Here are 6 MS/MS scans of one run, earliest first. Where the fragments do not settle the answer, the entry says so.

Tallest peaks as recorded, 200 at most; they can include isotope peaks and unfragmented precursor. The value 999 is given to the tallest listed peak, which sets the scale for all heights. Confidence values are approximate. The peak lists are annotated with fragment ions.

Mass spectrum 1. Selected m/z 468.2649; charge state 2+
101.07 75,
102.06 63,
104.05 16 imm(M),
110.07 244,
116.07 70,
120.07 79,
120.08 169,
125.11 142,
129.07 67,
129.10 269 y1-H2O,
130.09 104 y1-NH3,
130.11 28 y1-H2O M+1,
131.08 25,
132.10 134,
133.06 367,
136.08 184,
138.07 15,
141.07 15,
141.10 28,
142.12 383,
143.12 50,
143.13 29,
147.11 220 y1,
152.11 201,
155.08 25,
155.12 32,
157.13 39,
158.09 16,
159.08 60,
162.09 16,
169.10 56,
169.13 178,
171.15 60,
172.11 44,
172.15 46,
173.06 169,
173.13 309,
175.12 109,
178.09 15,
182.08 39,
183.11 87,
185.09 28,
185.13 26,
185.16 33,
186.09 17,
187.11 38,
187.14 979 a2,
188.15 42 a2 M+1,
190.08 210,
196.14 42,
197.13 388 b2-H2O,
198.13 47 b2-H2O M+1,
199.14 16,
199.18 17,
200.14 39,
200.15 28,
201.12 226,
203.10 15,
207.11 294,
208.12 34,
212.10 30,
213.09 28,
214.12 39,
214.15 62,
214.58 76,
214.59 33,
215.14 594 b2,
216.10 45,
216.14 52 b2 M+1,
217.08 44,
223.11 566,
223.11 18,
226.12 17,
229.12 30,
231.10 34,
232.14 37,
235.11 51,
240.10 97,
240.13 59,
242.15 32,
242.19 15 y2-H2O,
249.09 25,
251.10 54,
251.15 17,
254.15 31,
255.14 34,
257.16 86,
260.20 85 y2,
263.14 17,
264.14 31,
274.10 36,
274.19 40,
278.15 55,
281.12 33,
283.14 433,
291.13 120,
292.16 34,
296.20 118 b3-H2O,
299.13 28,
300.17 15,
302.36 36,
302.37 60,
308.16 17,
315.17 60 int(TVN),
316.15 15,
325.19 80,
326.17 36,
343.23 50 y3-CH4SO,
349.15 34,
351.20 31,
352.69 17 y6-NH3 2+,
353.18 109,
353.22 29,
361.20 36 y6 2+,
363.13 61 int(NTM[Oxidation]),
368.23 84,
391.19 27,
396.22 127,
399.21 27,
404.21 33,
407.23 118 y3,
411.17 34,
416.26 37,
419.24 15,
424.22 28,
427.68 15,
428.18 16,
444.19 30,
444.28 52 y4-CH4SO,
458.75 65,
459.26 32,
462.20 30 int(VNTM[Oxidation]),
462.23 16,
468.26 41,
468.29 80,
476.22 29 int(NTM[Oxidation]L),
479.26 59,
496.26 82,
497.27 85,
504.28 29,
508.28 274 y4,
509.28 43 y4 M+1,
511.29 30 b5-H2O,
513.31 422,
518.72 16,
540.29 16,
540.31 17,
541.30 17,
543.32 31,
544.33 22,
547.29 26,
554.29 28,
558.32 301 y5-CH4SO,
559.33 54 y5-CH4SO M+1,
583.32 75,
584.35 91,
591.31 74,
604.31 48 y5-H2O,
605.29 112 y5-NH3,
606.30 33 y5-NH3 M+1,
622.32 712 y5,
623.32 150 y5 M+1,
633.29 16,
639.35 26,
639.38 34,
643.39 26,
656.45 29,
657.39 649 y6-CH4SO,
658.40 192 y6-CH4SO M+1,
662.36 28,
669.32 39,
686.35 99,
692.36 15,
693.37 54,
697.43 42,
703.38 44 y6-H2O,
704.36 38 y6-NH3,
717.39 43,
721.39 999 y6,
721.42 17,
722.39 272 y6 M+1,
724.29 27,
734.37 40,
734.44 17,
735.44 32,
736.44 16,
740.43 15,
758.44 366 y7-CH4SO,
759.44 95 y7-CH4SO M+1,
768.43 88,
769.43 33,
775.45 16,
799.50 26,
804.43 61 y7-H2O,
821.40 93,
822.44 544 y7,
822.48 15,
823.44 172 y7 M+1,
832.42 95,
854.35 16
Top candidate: LTVNTM[Oxidation]LK
Confidence: 0.99
Also possible: nothing close
Precursor neutral mass: 934.515 Da

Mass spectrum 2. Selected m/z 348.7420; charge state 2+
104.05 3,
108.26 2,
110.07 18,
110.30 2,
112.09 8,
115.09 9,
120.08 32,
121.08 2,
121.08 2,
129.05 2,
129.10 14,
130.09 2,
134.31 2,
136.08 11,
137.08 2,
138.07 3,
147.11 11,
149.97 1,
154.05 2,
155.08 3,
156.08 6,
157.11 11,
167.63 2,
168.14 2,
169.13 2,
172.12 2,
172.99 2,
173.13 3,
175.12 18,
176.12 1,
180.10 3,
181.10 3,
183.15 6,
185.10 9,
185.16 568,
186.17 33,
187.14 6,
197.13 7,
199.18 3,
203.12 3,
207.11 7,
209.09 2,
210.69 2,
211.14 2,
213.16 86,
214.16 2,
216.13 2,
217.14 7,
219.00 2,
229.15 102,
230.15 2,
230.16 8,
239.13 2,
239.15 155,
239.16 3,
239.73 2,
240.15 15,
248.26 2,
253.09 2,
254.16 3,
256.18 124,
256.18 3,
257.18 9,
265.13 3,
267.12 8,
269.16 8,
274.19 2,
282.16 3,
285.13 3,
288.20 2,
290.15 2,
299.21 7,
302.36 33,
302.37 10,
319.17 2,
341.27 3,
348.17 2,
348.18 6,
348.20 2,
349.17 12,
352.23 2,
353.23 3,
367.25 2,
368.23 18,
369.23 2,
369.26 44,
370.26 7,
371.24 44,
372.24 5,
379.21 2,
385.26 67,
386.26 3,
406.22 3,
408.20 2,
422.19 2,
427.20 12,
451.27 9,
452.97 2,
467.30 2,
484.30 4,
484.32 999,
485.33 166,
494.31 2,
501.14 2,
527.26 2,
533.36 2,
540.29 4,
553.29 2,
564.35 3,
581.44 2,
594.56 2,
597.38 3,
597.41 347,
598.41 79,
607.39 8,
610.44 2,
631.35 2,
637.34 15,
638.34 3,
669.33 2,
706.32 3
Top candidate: unidentified
Precursor neutral mass: 695.469 Da

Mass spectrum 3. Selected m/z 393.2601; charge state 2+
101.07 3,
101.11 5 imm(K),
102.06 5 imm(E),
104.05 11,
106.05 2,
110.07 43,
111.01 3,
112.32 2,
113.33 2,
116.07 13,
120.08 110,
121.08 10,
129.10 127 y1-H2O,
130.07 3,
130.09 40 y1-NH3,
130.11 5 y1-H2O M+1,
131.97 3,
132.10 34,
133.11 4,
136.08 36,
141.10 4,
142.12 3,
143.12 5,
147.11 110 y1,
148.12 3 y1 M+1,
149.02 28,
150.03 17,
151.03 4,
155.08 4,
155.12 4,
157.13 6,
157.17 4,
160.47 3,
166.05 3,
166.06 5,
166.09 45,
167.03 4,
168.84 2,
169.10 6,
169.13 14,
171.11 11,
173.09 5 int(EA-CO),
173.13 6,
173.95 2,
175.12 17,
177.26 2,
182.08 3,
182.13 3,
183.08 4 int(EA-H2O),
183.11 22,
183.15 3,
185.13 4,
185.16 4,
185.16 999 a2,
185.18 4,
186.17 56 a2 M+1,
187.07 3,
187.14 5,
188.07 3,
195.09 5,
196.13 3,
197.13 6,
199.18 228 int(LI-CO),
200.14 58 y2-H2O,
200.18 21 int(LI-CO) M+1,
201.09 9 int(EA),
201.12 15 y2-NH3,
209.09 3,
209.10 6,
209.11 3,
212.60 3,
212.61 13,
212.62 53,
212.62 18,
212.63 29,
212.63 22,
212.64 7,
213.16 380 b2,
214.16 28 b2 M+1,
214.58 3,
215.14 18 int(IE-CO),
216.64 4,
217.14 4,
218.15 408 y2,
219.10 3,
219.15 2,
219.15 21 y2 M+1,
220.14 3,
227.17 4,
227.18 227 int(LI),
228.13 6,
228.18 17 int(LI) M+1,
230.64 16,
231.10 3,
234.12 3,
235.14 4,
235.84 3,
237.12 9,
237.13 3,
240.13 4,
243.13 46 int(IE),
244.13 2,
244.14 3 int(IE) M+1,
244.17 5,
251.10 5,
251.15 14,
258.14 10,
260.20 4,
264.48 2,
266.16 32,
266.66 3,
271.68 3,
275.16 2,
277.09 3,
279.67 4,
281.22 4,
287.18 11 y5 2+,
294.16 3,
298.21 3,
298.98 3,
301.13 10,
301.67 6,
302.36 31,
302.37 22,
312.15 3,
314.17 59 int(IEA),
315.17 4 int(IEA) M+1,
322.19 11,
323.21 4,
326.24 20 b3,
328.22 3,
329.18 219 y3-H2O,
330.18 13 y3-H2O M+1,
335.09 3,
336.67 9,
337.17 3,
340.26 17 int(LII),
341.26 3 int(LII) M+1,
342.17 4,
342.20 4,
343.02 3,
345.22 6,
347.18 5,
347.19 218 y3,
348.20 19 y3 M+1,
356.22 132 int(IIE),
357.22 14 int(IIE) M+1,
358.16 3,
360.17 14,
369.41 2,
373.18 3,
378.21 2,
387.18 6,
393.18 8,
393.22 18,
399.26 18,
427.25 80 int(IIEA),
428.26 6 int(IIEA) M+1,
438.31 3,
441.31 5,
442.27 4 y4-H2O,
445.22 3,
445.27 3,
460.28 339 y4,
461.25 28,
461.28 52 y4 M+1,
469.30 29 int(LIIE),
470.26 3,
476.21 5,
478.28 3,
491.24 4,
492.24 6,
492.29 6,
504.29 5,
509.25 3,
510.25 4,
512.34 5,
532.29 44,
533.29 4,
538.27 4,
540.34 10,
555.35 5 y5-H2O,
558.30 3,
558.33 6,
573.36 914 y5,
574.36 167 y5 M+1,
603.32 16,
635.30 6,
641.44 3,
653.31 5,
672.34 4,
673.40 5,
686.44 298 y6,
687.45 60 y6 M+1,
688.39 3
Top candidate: VLIIEAK
Confidence: 0.98
Also possible: nothing close
Precursor neutral mass: 784.506 Da

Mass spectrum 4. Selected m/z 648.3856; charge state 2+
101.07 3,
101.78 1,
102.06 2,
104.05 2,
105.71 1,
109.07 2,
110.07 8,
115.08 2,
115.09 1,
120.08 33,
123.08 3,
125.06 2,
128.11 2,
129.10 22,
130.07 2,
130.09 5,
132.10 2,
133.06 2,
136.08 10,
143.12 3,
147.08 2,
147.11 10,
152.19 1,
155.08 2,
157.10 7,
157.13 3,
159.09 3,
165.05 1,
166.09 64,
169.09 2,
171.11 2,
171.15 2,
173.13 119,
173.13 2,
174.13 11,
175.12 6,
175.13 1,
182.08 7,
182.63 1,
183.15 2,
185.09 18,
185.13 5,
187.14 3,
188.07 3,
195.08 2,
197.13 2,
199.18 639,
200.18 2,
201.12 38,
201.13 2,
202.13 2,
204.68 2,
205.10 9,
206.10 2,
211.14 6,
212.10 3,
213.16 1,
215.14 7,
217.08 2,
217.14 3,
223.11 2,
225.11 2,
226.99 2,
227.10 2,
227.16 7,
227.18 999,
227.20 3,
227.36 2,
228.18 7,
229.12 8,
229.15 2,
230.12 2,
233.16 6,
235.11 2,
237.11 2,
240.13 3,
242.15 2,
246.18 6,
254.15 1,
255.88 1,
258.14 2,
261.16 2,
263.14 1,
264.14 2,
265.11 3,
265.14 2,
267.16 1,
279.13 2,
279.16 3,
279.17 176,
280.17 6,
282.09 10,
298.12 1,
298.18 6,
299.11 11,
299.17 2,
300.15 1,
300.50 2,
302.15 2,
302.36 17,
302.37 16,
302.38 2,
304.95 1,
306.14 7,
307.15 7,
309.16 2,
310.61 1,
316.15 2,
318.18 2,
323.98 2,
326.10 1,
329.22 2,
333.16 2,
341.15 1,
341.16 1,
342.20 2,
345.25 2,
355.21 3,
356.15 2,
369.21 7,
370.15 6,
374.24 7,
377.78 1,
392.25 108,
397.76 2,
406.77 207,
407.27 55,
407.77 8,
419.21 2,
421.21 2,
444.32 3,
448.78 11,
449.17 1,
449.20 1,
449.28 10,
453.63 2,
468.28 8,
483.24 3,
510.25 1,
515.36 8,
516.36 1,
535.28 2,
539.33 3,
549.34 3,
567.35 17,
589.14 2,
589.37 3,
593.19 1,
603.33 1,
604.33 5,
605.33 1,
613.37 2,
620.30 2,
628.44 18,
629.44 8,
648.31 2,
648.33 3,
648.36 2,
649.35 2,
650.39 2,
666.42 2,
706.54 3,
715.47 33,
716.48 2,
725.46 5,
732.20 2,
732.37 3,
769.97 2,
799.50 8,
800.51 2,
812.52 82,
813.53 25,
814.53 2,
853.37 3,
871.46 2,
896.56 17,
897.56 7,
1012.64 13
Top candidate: unidentified
Precursor neutral mass: 1294.757 Da

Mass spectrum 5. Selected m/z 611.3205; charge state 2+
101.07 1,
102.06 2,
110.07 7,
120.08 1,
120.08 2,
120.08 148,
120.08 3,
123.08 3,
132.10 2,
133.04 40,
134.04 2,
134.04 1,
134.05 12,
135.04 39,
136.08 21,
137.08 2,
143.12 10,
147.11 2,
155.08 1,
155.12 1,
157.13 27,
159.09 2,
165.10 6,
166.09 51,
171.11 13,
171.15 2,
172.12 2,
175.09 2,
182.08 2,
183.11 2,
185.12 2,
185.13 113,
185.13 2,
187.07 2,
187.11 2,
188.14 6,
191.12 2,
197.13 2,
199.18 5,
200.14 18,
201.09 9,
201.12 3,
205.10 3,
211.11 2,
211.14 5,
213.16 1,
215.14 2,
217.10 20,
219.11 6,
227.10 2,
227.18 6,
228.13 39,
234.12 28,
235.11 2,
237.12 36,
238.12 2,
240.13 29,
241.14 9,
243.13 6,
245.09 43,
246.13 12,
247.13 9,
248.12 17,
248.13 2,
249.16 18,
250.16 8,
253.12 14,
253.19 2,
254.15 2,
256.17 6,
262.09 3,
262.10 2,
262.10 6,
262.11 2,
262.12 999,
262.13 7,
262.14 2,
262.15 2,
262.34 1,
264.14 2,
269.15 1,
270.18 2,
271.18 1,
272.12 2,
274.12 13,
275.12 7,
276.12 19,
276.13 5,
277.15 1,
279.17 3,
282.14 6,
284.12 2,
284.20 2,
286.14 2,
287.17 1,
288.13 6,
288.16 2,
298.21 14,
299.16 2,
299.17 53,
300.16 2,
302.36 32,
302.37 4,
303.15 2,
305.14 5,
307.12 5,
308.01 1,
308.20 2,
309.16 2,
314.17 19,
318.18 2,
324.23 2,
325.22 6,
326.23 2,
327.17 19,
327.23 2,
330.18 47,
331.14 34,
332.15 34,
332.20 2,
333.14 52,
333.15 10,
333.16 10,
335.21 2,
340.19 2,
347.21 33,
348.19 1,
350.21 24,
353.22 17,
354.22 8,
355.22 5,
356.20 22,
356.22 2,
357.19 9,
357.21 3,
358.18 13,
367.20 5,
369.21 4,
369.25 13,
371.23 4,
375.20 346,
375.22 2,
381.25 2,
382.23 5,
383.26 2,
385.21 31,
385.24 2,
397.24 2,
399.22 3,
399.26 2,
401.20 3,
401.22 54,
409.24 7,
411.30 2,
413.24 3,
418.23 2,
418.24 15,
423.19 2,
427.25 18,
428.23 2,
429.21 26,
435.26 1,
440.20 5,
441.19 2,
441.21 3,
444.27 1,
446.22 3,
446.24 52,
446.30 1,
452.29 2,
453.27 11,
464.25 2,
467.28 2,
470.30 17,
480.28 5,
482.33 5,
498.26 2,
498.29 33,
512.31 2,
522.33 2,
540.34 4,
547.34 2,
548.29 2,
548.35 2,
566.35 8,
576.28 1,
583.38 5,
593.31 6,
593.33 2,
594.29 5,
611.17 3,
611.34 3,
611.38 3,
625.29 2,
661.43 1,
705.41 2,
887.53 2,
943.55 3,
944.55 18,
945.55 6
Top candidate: unknown
Precursor neutral mass: 1220.626 Da

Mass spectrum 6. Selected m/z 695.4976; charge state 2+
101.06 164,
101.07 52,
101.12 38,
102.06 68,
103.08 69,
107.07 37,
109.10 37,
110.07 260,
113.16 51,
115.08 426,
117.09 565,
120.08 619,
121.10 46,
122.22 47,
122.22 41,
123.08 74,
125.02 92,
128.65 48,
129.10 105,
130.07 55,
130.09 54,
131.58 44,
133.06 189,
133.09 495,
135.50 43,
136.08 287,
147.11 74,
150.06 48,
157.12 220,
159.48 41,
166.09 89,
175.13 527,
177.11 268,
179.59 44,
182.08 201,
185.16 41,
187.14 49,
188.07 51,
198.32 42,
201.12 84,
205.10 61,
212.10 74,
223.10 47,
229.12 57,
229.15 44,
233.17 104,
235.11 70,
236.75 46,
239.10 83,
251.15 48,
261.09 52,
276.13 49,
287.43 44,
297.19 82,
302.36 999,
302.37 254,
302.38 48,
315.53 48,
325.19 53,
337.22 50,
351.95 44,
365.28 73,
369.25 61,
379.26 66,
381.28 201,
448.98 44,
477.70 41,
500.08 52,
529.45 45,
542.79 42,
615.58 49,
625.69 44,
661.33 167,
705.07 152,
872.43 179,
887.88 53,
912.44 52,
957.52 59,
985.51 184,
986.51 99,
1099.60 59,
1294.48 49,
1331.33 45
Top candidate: unassigned
Precursor neutral mass: 1388.981 Da

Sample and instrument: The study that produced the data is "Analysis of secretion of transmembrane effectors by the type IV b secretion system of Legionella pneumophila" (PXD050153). Taxonomy: Legionella pneumophila. Digestion of the proteins employed trypsin. Measured on Q Exactive (HCD).